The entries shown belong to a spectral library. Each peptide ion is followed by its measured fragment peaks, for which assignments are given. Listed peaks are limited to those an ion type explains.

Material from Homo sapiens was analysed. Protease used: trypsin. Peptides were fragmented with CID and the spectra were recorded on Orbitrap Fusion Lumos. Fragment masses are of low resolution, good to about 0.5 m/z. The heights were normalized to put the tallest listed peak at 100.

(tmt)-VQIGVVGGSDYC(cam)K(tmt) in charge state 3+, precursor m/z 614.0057
350.25,17% y3 2+
376.31,54% y1
407.68,7% y4 2+
413.40,38% b6 2+
441.92,31% b7 2+
451.31,11% y5 2+
457.33,6% b2
470.47,37% b8 2+
479.81,22% y6 2+
508.35,34% y7 2+
513.90,27% b9 2+
536.38,100% y2
537.36,6% y2 isotope
548.85,20% y8-H2O 2+
557.81,21% y8 2+
562.43,14% b10-H2O 2+
570.48,8% b3
571.41,37% b10 2+
627.48,16% b4
643.99,15% b11-H2O 2+
652.94,53% b11 2+
699.44,47% y3
724.00,10% b12-H2O 2+
726.53,72% b5
727.54,7% b5 isotope
732.95,27% b12 2+
814.45,21% y4
825.64,73% b6
826.56,9% b6 isotope
882.67,17% b7
901.45,10% y5
939.61,10% b8
958.52,11% y6
997.53,12% y7-H2O
1015.56,16% y7
1141.76,27% b10
Confidence in the match: confident

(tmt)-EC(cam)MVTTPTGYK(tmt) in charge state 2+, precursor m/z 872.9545
331.32,5% a1
359.31,11% b1
376.33,14% y1
491.26,4% a2
519.28,13% b2
539.41,6% y2
596.40,14% y3
622.32,11% a3
650.31,29% b3
651.14,2% b3 isotope
697.44,3% y4
721.47,8% a4
749.45,46% b4
750.55,2% b4 isotope
776.53,4% y5-H2O
794.52,100% y5
795.52,6% y5 isotope
832.55,5% b5-H2O
833.64,2% b5-H2O isotope
863.99,11% prec-H2O 2+
895.58,23% y6
923.53,6% a6
933.50,28% b6-H2O
951.50,41% b6
952.55,6% b6 isotope
978.71,2% y7-H2O
996.59,52% y7
997.46,4% y7 isotope
1095.72,22% y8
1096.56,2% y8 isotope
1149.59,7% b8
1206.64,6% b9
1226.74,13% y9
1341.64,3% a10
1369.74,12% b10
1386.78,21% y10
1387.82,3% y10 isotope
Confidence in the match: confident

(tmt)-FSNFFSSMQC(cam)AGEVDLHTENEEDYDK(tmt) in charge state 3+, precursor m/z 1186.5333
376.32,21% y1
654.47,38% y3
725.42,19% b4
754.91,21% y10 2+
769.47,15% y4
811.49,24% y11 2+
869.15,10% y12 2+
872.53,29% b5
898.51,19% y5
959.55,17% b6
1011.59,9% y15 2+
1027.59,18% y6
1085.04,10% b17-H2O 2+
1094.09,43% b17 2+
1126.94,11% y17 2+
1135.57,12% b18-H2O 2+
1141.58,41% y7
1144.74,20% b18 2+
1159.59,20% b8-H2O
1200.22,10% b19-H2O 2+
1209.12,18% b19 2+
1252.67,13% y8-H2O
1266.16,13% b20 2+
1270.64,36% y8
1300.10,8% y20 2+
1305.74,37% b9
1330.74,23% b21 2+
1343.68,11% y21 2+
1353.64,10% y9-H2O
1371.70,100% y9
1372.72,13% y9 isotope
1395.20,19% b22 2+
1443.83,20% b23-H2O 2+
1452.73,74% b23 2+
1465.69,22% b10
1490.74,15% y23 2+ or y10-H2O
1508.77,44% y10
1509.67,10% y10 isotope
1536.73,23% b11
1593.78,12% b12
1621.86,8% y11
1722.77,42% b13
1736.80,26% y12
1821.79,23% b14
1936.83,70% b15
1937.86,20% b15 isotope
Confidence in the match: confident

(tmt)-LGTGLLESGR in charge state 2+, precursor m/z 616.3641
302.25,7% y3-NH3
315.31,14% a1
319.23,46% y3
343.35,20% b1
400.37,8% b2
448.30,5% y4
473.43,5% a3
501.35,13% b3
543.37,32% y5-H2O
558.48,13% b4
561.38,8% y5
607.47,63% prec-H2O 2+
643.55,8% a5
656.48,6% y6-H2O
671.53,45% b5
731.52,17% y7
784.62,41% b6
832.58,11% y8
885.62,10% a7
889.56,73% y9
913.71,100% b7
1000.67,13% b8
1057.68,15% b9
Confidence in the match: confident

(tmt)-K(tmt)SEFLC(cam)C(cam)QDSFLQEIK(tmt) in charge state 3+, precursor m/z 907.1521
376.35,22% y1
377.25,5% y1 isotope
402.32,5% b3 2+
489.40,22% y2
490.46,5% y2 isotope
532.44,6% b5 2+
600.41,4% y3-H2O
612.54,6% b6 2+
618.49,22% y3
619.49,9% y3 isotope
692.57,7% b7 2+
728.52,4% y4-H2O
729.54,8% y4-NH3
746.56,33% y4
747.50,11% y4 isotope
756.74,18% b8 2+
803.57,4% b3
814.26,100% b9 2+
857.47,14% b10 2+
859.63,30% y5
860.55,14% y5 isotope
921.98,5% b11-H2O 2+
930.93,13% b11 2+
987.97,58% b12 2+
1006.69,9% y6
1007.70,7% y6 isotope
1051.55,8% b13 2+
1063.81,9% b5
1064.65,6% b5 isotope
1093.74,21% y7
1116.05,7% b14 2+
1208.77,8% y8
1209.70,7% y8 isotope
Confidence in the match: confident